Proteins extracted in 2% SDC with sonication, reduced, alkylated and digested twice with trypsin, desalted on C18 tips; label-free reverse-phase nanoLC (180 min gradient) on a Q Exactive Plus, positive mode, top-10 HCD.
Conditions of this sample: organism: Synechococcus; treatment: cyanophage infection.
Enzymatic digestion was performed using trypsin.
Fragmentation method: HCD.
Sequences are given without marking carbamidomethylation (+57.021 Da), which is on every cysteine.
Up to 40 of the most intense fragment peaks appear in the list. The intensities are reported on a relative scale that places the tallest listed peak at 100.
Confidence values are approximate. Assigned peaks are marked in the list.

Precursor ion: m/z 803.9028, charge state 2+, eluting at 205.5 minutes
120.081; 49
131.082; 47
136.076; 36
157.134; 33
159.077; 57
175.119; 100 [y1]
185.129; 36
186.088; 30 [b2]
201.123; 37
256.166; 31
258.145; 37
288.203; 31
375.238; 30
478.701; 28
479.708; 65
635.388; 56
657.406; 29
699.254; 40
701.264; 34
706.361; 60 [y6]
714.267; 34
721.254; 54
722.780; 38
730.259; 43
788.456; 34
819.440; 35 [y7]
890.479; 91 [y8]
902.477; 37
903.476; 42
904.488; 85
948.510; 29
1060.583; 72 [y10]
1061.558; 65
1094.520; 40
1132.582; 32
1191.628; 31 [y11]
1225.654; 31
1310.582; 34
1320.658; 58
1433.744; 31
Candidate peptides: {"ANETMGIALGMIETR": "99%"}
Intensity explained: 24% | Backbone bonds with an ion: 7 of 14 | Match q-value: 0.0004 | Neutral mass: 1605.791 Da | Order taken from the database: A1-N2, E3-T4, G6-I7, G10-T14